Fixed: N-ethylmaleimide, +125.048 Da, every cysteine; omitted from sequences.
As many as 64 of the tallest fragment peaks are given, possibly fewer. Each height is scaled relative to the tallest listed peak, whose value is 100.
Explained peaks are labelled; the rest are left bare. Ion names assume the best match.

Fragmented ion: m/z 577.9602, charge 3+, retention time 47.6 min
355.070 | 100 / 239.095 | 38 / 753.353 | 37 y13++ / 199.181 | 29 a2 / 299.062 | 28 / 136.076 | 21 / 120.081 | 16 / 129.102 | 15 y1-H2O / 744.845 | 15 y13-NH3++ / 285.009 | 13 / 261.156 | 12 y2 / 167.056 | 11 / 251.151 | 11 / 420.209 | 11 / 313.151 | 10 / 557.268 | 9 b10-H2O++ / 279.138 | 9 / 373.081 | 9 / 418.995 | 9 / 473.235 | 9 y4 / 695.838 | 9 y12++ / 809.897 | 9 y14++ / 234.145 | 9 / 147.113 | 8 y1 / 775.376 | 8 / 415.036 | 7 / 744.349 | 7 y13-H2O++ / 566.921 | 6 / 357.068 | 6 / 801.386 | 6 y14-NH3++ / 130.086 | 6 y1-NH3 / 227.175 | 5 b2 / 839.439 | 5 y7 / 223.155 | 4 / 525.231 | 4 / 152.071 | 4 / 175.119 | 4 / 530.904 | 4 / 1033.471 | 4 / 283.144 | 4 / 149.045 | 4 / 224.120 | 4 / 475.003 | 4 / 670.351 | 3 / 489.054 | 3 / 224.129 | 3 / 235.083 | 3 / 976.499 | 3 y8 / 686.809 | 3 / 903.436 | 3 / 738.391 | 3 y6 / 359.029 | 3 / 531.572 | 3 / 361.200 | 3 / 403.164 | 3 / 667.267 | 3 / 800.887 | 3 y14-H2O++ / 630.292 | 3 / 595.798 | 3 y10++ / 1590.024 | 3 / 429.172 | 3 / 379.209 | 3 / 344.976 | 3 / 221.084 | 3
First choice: LLDAEDVHTHKPDNK, 99%
Molecular formula: C74H118N22O26; Error: +0.0 ppm; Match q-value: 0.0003; Source protein: Dystrophin, isoforms A/C/F/G/H (Dys, Q9VDW6); Location: 202-216; Species: Drosophila melanogaster; Neutral mass: 1730.859 Da; Stretches of unproven order: A4-E5, D6-V7, H10-K11, P12-D13

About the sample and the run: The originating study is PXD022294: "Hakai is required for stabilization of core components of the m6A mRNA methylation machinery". Source organism: Drosophila melanogaster. Recorded for this sample: strain: S2R+; material: cells; genotype: control knockdown (lacZ dsRNA). Cleavage enzyme: trypsin. Mass spectrometer Q Exactive Plus, fragmentation HCD.